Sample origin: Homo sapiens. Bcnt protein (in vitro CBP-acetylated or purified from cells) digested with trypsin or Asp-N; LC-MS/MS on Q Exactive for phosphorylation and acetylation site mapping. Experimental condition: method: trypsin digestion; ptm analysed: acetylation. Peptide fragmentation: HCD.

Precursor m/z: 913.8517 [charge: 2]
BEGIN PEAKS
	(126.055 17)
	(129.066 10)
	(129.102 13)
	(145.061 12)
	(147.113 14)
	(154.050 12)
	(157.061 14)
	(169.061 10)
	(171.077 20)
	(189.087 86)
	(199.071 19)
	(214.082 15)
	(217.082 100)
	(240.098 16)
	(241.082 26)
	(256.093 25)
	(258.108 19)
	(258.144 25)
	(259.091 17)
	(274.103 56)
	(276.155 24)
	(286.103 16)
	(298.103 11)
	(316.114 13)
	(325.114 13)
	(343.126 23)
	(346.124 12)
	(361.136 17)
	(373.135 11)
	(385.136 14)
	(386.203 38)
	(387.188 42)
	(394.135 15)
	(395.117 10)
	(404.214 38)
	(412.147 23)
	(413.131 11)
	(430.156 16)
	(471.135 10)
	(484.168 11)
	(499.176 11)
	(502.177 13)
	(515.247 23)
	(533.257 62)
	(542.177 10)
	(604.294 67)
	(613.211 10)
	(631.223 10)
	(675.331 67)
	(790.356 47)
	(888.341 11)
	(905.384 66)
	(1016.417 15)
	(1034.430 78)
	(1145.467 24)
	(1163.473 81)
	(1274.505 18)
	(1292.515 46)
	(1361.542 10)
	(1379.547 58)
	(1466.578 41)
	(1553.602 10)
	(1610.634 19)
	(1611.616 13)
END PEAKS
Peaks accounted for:
* 147.11 = y1 +K
* 276.16 = y2 +E
* 404.21 = y3 +Q
* 533.26 = y4 +E
* 604.29 = y5 +A
* 675.33 = y6 +A
* 790.36 = y7 +D
* 905.38 = y8 +D
* 1034.43 = y9 +E
* 1163.47 = y10 +E
* 1292.52 = y11 +E
* 1379.55 = y12 +S
* 1466.58 = y13 +S
* 1553.60 = y14 +S
* 1610.63 = y15 +G
* 217.08 = b2 +SE
* 274.10 = b3 +G
* 361.14 = b4 +S
* 129.10 = y1-H2O
* 258.14 = y2-H2O
* 386.20 = y3-H2O
* 387.19 = y3-NH3
* 515.25 = y4-H2O
* 1016.42 = y9-H2O
* 1145.47 = y10-H2O
* 1274.51 = y11-H2O
* 1361.54 = y12-H2O
* 199.07 = b2-H2O
* 256.09 = b3-H2O
* 343.13 = b4-H2O
* 430.16 = b5-H2O
* 189.09 = a2
* 145.06 = internal GS
* 240.10 = internal EQ-H2O
* 241.08 = internal EE-H2O
* 258.11 = internal EQ
* 259.09 = internal EE
* 346.12 = internal SEE
* 373.14 = internal DDAA
Interpretation: SEGSSSEEEDDAAEQEK, probability 0.99
Modifications: none; Elemental formula: C69H107N19O39; Calculated monoisotopic mass: 1825.6974 Da; Intensity explained: 81%; Order not shown by the fragments: S1-E2